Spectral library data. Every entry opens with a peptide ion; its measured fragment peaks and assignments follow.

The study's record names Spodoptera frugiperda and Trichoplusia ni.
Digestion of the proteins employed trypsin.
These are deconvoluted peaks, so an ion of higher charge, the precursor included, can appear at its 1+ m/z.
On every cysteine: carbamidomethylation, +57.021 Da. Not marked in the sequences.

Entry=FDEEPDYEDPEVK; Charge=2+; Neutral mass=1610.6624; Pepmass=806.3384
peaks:
(110.0715; 7)
(120.0810; 61) [imm(F)]
(129.1024; 8) [y1-H2O]
(130.0863; 6) [y1-NH3]
(136.0758; 10) [imm(Y)]
(147.1128; 12) [y1]
(156.0766; 5)
(173.1286; 3)
(175.1190; 14)
(185.0918; 5) [internal PD-CO]
(191.1182; 4)
(199.1075; 3) [internal EP-CO]
(200.1395; 2)
(201.1235; 4)
(209.0916; 3) [internal EP-H2O]
(213.0869; 20) [internal PD]
(217.0809; 5) [internal DE-CO]
(217.0973; 15)
(227.1025; 18) [internal EP]
(228.1706; 3) [y2-H2O]
(231.0966; 6) [internal EE-CO]
(235.1077; 36) [a2]
(241.0819; 12) [internal EE-H2O]
(245.0760; 20) [internal DE]
(246.1813; 28) [y2]
(251.1022; 4)
(259.0923; 16) [internal EE]
(263.1028; 79) [b2]
(303.1772; 12)
(314.0981; 2)
(324.1192; 4) [internal EPD-H2O]
(326.1706; 16) [internal PEV]
(328.1133; 3)
(342.1297; 6) [internal EPD]
(346.1394; 5)
(356.1085; 5) [internal DEE-H2O]
(357.2132; 3) [y3-H2O]
(364.1501; 7) [a3]
(374.1203; 15) [internal DEE]
(376.1501; 7) [internal PDY]
(387.1987; 9)
(392.1451; 28) [b3]
(408.1399; 6) [internal DYE]
(441.1997; 2) [internal DPEV]
(454.2654; 2) [y4-H2O]
(459.1857; 4)
(472.2767; 100) [y4]
(505.1936; 9) [internal EPDY]
(521.1857; 4) [b4]
(546.2492; 10) [y9++]
(564.2778; 12)
(574.2136; 2)
(587.3048; 12) [y5]
(620.2194; 30) [internal PDYED]
(716.3463; 8) [y6]
(721.2920; 3)
(787.4321; 2)
(846.3116; 10)
(879.4094; 16) [y7]
(945.3816; 8)
(994.4392; 11) [y8]
(1091.4895; 52) [y9]
(1148.4628; 3)
(1202.5186; 3) [y10-H2O]
$$$$
P(correct): 99%

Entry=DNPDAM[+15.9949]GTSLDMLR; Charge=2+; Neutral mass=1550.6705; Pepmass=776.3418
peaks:
(110.0716; 8)
(120.0810; 5)
(129.1026; 6)
(136.0757; 14)
(138.0550; 7)
(141.1023; 6)
(147.1128; 5)
(155.1178; 6)
(175.1191; 44) [y1]
(183.1130; 9)
(183.1492; 11)
(185.0559; 13)
(185.0920; 21) [internal PD-CO]
(195.0403; 6)
(200.1394; 39)
(202.0823; 7) [a2]
(212.0666; 9) [b2-H2O]
(213.0537; 10) [b2-NH3]
(213.0869; 61) [internal PD]
(217.1339; 7)
(227.1025; 6)
(228.1342; 13)
(230.0771; 38) [b2]
(237.1352; 5)
(284.1239; 49) [internal PDA]
(288.2030; 12) [y2]
(293.0758; 5)
(310.1036; 13) [b3-NH3]
(321.1558; 6)
(327.2026; 6)
(367.1609; 6)
(389.2505; 6)
(407.1191; 5)
(419.2435; 44) [y3]
(425.1300; 18) [b4-NH3]
(431.1597; 18) [internal PDAM[+15.9949]]
(442.1548; 5) [b4]
(496.1679; 11) [b5-NH3]
(513.1925; 5) [b5]
(534.2710; 17) [y4]
(638.2573; 5)
(647.3544; 12) [y5]
(666.2493; 7)
(684.3048; 11)
(734.3867; 38) [y6]
(835.4329; 22) [y7]
(874.4463; 10) [y8-H2O]
(884.4208; 10)
(892.4565; 100) [y8]
(975.4924; 43) [y9-CH4SO]
(1007.3705; 5)
(1031.4917; 6)
(1039.4906; 24) [y9]
(1046.5295; 46) [y10-CH4SO]
(1110.5270; 27) [y10]
(1128.5432; 43)
(1161.5573; 28) [y11-CH4SO]
(1193.4376; 9)
(1225.5535; 16) [y11]
(1240.6021; 13)
(1258.6086; 35) [y12-CH4SO]
(1304.5986; 12) [y12-H2O]
(1322.6079; 49) [y12]
(1338.6746; 5)
$$$$
P(correct): 99%

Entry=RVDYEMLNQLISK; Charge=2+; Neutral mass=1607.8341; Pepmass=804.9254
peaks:
(110.0716; 28)
(120.0810; 78)
(129.1024; 70) [y1-H2O]
(130.0864; 19) [y1-NH3]
(132.0769; 12)
(133.0430; 6)
(136.0758; 18) [imm(Y)]
(141.1024; 6)
(147.1129; 35) [y1]
(155.0815; 10)
(167.0815; 7)
(169.0973; 9)
(171.1129; 10)
(173.0922; 11)
(175.1191; 24)
(181.0968; 7)
(186.1237; 12)
(191.1180; 8)
(199.1078; 10)
(201.0868; 8)
(201.1233; 10) [internal IS]
(212.1030; 11)
(216.1341; 19) [y2-H2O]
(217.1345; 15)
(226.0826; 8)
(228.1344; 19) [internal LN]
(234.1449; 75) [y2]
(243.1092; 19) [internal NQ]
(245.1289; 13)
(258.1439; 6)
(263.1033; 7)
(267.1494; 9)
(268.1287; 12)
(339.1656; 7)
(347.2288; 22) [y3]
(356.1946; 9) [internal LNQ]
(371.2041; 28) [b3]
(460.3125; 6) [y4]
(663.3088; 27) [b5]
(670.3597; 9)
(734.3593; 8)
(794.3493; 62) [b6]
(863.5042; 6)
(879.4393; 10) [a7]
(907.4343; 62) [b7]
(920.5204; 16)
(991.5560; 8)
(998.4839; 11)
(1004.4544; 6) [b8-NH3]
(1021.4773; 53) [b8]
(1038.5018; 7)
(1078.5955; 9)
(1121.5436; 16) [a9]
(1126.5413; 13)
(1132.5139; 14) [b9-NH3]
(1149.5348; 100) [b9]
(1175.6431; 45)
(1234.6251; 33) [a10]
(1245.5981; 6) [b10-NH3]
(1262.6306; 52) [b10]
(1347.7106; 21) [a11]
(1363.7203; 16)
(1375.7015; 16) [b11]
(1591.8132; 7)
$$$$
P(correct): 99%

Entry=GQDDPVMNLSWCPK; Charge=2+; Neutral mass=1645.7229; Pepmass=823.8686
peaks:
(129.0660; 17)
(129.1024; 15) [y1-H2O]
(130.0865; 8) [y1-NH3]
(133.0431; 8) [imm(C(cam))]
(136.0757; 7)
(141.0660; 8)
(147.1129; 19) [y1]
(152.0342; 9)
(169.0609; 43) [b2-NH3]
(169.1336; 37)
(183.1132; 7)
(185.0923; 8)
(186.0874; 60) [b2]
(197.1286; 27)
(199.1806; 71)
(201.1234; 11)
(226.1550; 9) [y2-H2O]
(227.1755; 41)
(228.1344; 7)
(229.1180; 19)
(231.0612; 8)
(244.1657; 51) [y2]
(246.1815; 8)
(267.2434; 17)
(284.0877; 18) [b3-NH3]
(295.2382; 11)
(301.1145; 14) [b3]
(342.2024; 17)
(343.1609; 12)
(344.1448; 97)
(357.2117; 7)
(374.2397; 8)
(381.1040; 7)
(399.1146; 16) [b4-NH3]
(404.1963; 45) [y3]
(416.1405; 9) [b4]
(427.1859; 7) [internal DDPV]
(429.2357; 21)
(442.2237; 17)
(457.2302; 49)
(505.2807; 24)
(525.2958; 9)
(542.3205; 10)
(553.2623; 8)
(555.2996; 7) [internal PVMNL]
(571.2711; 16)
(590.2767; 17) [y4]
(616.3090; 7)
(634.3231; 19)
(677.3074; 33) [y5]
(702.3114; 10)
(733.3972; 7)
(790.3885; 16) [y6]
(830.3708; 16)
(891.4623; 10)
(904.4348; 27) [y7]
(929.4359; 12)
(978.4927; 11)
(1035.4739; 41) [y8]
(1075.5450; 100)
(1134.5460; 11) [y9]
(1231.5959; 35) [y10]
(1418.6841; 7)
(1461.6355; 7)
$$$$
P(correct): 99%